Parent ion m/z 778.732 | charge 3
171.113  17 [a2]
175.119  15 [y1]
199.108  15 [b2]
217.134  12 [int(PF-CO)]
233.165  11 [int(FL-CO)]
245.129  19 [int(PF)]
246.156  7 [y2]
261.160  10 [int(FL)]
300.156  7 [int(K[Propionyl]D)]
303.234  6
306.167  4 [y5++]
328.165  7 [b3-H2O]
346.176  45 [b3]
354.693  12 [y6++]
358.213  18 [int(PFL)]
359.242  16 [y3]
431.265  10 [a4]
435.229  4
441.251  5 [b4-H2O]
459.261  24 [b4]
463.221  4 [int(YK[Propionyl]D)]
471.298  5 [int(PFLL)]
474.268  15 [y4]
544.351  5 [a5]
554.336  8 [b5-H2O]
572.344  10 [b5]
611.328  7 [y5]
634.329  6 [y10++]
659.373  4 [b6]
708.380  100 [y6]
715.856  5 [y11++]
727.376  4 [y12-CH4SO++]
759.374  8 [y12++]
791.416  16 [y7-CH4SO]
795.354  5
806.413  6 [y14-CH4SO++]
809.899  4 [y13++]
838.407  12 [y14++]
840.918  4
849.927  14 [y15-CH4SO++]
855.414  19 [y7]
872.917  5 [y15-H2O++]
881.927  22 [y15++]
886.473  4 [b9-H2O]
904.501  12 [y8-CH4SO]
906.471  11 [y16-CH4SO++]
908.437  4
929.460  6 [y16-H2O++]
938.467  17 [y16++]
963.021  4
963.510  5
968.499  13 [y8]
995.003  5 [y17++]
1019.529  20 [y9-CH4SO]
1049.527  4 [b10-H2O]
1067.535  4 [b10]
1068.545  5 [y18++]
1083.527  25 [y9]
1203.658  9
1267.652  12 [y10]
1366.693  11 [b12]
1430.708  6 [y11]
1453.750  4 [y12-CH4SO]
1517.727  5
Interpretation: TPFLLSGTSYK[Propionyl]DLM[Oxidation]PHDLAR
Confidence: 90%
Modified residues: propionylation on K11 and oxidation on M14
Chemical formula: C105H164N26O32S
Calculated mass: 2333.1726 Da
Explained intensity: 94%
Bonds covered: 18 of 19
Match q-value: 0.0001
Source protein: Trifunctional enzyme subunit beta, mitochondrial (HADHB, P55084)
Position in protein: 62-81
Species: Homo sapiens
Neutral mass: 2333.174 Da
Order taken from the database: T1-P2

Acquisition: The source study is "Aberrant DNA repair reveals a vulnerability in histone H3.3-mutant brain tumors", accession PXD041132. Biological source: Homo sapiens. Conditions of this sample: strain: U2OS; material: cells (histone gel bands from total extract). Cleaved with trypsin. Instrument used: Q Exactive HF. Fragmentation used: HCD.